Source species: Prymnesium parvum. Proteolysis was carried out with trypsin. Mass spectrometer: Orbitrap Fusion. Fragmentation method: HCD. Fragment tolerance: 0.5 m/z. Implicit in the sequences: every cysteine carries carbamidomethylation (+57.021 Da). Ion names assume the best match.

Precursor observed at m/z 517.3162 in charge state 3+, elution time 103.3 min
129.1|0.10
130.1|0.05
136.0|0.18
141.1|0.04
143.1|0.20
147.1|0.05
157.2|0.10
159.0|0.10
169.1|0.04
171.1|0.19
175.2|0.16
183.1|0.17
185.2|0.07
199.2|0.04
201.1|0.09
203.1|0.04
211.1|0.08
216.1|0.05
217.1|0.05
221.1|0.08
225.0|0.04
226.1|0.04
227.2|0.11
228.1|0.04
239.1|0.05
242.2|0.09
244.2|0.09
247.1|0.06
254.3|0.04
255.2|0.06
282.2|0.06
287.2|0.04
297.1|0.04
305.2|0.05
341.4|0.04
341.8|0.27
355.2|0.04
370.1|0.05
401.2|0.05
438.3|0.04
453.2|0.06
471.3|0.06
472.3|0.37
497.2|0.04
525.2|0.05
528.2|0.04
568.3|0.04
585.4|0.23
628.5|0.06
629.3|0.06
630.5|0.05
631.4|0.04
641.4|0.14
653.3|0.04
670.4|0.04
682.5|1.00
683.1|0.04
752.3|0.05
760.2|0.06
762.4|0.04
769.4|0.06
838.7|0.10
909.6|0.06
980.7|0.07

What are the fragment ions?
{"175.2": "y1+", "401.2": "y3+", "201.1": "y3++", "472.3": "y4+", "585.4": "y5+", "682.5": "y6+", "341.8": "y6++", "838.7": "y8+", "909.6": "y9+", "980.7": "y10+", "171.1": "b2+", "242.2": "b3+", "355.2": "b4+", "641.4": "b7+", "769.4": "b9+", "157.2": "y1-H2O+", "438.3": "b5-H2O+", "143.1": "a2+"}

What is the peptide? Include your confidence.
AVALTNAAGVPLAILR
Estimated probability: 99%

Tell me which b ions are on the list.
b2, b3, b4, b7 and b9.